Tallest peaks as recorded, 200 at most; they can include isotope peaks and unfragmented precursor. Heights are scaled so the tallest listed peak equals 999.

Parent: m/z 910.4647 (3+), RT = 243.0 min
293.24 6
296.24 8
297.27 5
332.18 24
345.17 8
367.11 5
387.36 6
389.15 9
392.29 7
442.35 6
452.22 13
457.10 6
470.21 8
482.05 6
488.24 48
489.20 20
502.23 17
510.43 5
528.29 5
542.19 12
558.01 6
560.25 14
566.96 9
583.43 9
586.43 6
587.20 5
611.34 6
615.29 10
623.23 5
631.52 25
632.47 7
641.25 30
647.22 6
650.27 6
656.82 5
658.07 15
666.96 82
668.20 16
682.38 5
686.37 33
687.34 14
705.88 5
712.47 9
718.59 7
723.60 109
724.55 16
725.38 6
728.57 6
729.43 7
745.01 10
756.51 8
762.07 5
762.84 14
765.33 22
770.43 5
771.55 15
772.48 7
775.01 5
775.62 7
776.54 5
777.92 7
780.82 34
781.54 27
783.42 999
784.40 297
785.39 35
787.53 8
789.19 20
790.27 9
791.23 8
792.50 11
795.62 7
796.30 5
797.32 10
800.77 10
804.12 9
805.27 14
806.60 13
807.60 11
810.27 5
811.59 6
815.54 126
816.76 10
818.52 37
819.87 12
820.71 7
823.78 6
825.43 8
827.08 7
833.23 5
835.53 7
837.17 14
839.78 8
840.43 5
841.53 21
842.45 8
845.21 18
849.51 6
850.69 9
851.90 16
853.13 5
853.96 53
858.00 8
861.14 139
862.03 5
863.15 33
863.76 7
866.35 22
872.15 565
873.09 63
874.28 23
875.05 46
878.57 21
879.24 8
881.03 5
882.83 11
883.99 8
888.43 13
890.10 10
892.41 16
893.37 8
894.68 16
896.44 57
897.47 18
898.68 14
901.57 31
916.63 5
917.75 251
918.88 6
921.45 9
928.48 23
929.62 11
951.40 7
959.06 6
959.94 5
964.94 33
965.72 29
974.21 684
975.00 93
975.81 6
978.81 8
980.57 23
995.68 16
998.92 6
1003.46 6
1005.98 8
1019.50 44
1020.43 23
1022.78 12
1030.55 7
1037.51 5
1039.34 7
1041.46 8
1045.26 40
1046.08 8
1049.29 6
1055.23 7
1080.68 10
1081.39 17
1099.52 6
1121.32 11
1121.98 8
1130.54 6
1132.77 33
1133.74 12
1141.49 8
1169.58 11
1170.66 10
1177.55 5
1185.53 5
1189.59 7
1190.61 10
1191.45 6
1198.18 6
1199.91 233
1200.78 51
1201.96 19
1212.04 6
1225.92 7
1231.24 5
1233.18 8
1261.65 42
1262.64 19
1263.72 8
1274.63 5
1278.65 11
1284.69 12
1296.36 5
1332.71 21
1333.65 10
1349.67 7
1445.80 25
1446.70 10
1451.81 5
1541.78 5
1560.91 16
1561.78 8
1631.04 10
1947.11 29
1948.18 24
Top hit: [+229.1629]-DGSASGTTLLEALDC[+57.0215]ILPPTRPTD - 99%
PTMs: a TMT 6/10/11-plex tag on the N-terminus and carbamidomethylation on C15
Calculated mass: 2728.3792 Da
Bond coverage: 11 of 23
Neutral mass: 2728.372 Da
Peak annotations:
332.18 → y3
488.24 → y4
666.96 → b12++
723.60 → b13++
765.33 → y7-H2O
780.82 → b14++
783.42 → y7
784.40 → y7 M+1
861.14 → b15++
896.44 → y8
897.47 → y8 M+1
917.75 → b16++
964.94 → b17-H2O++
974.21 → b17++
1019.50 → b9
1020.43 → b9 M+1
1132.77 → b10
1133.74 → b10 M+1
1199.91 → b21++
1261.65 → b11
1262.64 → b11 M+1
1332.71 → b12
1333.65 → b12 M+1
1445.80 → b13
1446.70 → b13 M+1
1947.11 → b17
1948.18 → b17 M+1

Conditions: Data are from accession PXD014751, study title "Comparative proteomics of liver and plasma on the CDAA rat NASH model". The sample was prepared from Rattus norvegicus. Sample conditions: strain: Han Wistar (RjHan:WI); time: 12 weeks on diet; diet: CDAA and CSAA animals mixed in one TMT plex. The enzyme used for digestion was trypsin. Tandem mass spectra were obtained on Orbitrap Fusion Lumos by means of CID fragmentation. MS2 resolution: low (0.5 m/z tolerance).